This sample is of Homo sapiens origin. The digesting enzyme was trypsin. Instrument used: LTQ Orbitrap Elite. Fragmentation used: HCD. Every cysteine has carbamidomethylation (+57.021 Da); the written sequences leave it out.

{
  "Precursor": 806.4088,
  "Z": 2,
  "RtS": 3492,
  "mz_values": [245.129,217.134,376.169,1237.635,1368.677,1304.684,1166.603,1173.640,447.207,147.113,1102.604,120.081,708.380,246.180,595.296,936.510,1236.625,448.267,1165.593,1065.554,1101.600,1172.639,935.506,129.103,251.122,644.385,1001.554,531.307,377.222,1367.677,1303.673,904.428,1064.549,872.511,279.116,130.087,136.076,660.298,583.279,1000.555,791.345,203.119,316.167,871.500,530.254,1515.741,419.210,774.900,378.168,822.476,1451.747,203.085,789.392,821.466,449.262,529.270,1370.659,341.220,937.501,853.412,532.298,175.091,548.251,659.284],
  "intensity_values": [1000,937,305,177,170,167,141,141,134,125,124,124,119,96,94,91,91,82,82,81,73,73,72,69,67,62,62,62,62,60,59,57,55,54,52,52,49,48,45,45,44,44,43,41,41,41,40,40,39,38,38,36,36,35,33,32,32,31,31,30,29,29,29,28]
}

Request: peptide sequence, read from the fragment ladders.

With m/z 806.4088 and charge 2+, the precursor has a neutral mass of 1610.803 Da.

Take water plus a proton (19.018) as the start and read the y series from the C-terminus:
y1 147.113: +128.095 = K
y2 246.180: +99.067 = V
y3 377.222: +131.042 = M
y5 595.296: +218.074 = a gap that may be A + M(+15.99), or M + S (this step gives no order)
y6 708.380: +113.084 = L/I
y7 821.466: +113.086 = L/I
y8 935.506: +114.040 = N
y9 1064.549: +129.043 = E
y10 1165.593: +101.044 = T
y11 1236.625: +71.032 = A
y12 1367.677: +131.052 = M
Delta mass, final y ion to intact peptide (MH+): 244.13 = a gap that may be F + P, or L/I + M (this step gives no order)

Take a proton (1.007) as the start and read the b series from the N-terminus:
b2 245.129: +244.122 = a gap that may be F + P, or L/I + M (this step gives no order)
b3 376.169: +131.040 = M
b4 447.207: +71.038 = A
b5 548.251: +101.044 = T
b7 791.345: +243.094 = a gap that may be D + Q, or E + N, or G + W (this step gives no order)
b8 904.428: +113.083 = L/I

Reading, N- to C-terminus: [244.122 Da]MATENLL[218.074 Da]MVK (unresolved stretches are given as masses). I and L are not distinguished.

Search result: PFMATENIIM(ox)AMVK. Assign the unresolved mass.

- PF: calculated 244.121, observed 244.122
- M(ox)A: calculated 218.073, observed 218.074
Calculated mass 1610.787 Da; observed 1610.803 Da.

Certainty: 0.99
Peak labels: 120.081 = imm(F), 129.103 = y1-H2O, 130.087 = y1-NH3, 147.113 = y1, 175.091 = MA-CO internal, 203.085 = MA internal, 217.134 = a2, 245.129 = b2, 246.180 = y2, 251.122 = FM-CO internal, 279.116 = FM internal, 341.220 = NII internal, 376.169 = b3, 377.222 = y3, 419.210 = a4, 447.207 = b4, 548.251 = b5, 595.296 = y5, 644.385 = y6-CH4SO, 659.284 = b6-H2O, 708.380 = y6, 791.345 = b7, 821.466 = y7, 904.428 = b8, 935.506 = y8, 1000.555 = y9-CH4SO, 1064.549 = y9, 1101.600 = y10-CH4SO, 1165.593 = y10, 1172.639 = y11-CH4SO, 1236.625 = y11, 1303.673 = y12-CH4SO, 1367.677 = y12